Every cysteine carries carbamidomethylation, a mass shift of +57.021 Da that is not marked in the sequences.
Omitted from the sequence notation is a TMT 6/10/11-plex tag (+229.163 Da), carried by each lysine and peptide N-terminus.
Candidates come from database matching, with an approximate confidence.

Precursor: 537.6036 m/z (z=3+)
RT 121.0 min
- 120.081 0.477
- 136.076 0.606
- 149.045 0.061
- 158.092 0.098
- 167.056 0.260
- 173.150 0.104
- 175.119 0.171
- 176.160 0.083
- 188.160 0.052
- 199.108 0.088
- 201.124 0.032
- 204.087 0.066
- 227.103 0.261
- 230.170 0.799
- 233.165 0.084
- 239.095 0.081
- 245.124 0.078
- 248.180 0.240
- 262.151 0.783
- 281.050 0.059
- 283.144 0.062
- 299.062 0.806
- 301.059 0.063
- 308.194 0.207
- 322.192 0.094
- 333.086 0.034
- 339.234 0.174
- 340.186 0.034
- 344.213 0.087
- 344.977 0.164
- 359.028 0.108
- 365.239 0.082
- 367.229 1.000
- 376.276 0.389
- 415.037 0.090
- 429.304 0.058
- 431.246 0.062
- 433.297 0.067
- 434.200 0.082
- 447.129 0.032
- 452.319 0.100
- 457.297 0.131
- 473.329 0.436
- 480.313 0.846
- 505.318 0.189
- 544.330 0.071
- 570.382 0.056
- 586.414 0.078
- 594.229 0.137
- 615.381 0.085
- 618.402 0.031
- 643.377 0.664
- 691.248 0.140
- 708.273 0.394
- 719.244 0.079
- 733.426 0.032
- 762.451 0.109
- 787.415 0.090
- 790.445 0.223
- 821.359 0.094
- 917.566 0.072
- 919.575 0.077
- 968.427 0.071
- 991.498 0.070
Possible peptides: {"HIYFINCGDSR": "high, 99%"}
Chemical formula: C68[13C]4H108N19[15N]O20S | Theoretical neutral mass: 1609.7874 Da | Error: +1.0 ppm | Share of listed intensity explained: 59% | Cleavages seen: 9 of 10 | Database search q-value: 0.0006 | Protein: Protein phosphatase 1B (PPM1B, O75688) | Species: Homo sapiens | Precursor neutral mass: 1609.789 Da | Order taken from the database: G8-D9
Explained peaks: 120.081 F immonium, 136.076 Y immonium, 158.092 y1-NH3, 175.119 y1, 230.170 intact tag, 245.124 y2-NH3, 262.151 y2, 322.192 b3++, 333.086 int(CGD), 339.234 a1, 367.229 b1, 434.200 y4, 447.129 int(NCGD), 452.319 a2, 480.313 b2, 594.229 y5, 615.381 a3, 643.377 b3, 691.248 y6-NH3, 708.273 y6, 762.451 a4, 790.445 b4, 821.359 y7, 968.427 y8

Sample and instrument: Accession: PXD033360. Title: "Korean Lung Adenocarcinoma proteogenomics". This one is from Homo sapiens. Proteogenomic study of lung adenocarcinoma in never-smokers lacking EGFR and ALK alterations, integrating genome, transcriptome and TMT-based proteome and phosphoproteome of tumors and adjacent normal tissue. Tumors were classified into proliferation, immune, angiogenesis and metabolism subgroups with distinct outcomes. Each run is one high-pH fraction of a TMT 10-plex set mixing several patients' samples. Conditions of this sample: material: lung tissue; clinical group: never-smoker lung adenocarcinoma without EGFR or ALK alteration; extract: tryptic peptides, high-pH reversed-phase fraction, global proteome; fraction: 9. Cleaved with trypsin. Acquired on Q Exactive with HCD.